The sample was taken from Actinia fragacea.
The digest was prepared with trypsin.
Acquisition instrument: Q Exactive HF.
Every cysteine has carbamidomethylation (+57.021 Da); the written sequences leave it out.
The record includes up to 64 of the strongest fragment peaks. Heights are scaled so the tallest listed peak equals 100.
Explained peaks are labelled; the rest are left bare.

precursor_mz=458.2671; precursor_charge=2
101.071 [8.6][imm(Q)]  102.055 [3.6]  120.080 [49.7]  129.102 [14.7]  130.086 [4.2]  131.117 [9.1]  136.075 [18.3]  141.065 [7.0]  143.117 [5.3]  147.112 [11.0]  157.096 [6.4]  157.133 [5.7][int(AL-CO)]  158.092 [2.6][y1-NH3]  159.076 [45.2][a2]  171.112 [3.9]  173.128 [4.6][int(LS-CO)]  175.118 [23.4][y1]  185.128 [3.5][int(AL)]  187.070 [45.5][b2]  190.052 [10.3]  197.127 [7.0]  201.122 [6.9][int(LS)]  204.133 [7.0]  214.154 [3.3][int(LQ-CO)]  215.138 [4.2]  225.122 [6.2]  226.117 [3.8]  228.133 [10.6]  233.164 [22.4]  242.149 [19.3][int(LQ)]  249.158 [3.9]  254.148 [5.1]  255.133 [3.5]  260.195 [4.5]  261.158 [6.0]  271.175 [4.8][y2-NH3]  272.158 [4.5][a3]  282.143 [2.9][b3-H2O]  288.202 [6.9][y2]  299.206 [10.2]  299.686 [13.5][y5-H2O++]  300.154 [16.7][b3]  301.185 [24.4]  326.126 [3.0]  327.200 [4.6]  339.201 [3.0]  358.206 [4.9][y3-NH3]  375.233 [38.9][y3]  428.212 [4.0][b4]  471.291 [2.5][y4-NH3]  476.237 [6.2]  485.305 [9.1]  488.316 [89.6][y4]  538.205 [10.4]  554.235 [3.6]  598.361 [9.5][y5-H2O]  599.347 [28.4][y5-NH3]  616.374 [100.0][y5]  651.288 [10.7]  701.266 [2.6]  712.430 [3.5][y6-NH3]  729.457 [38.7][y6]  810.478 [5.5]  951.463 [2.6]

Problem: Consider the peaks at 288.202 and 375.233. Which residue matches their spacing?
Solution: They sit 87.031 apart, and that matches serine (S) (residue mass 87.032).

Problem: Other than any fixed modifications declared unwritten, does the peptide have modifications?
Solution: Negative.

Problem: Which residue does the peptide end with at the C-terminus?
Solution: Arginine (R)

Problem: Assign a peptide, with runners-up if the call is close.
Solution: DALQLSIR
Match confidence: 99%

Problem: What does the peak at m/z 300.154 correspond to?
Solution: m/z 300.154, ion b3, the first 3 residues (DAL), charge 1+.

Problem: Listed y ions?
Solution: y1, y2, y3, y4, y5 and y6.

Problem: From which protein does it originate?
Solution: Proteasome subunit alpha type (LOC116295882, A0A6P8HWG9, Actinia tenebrosa), residues 188 to 195.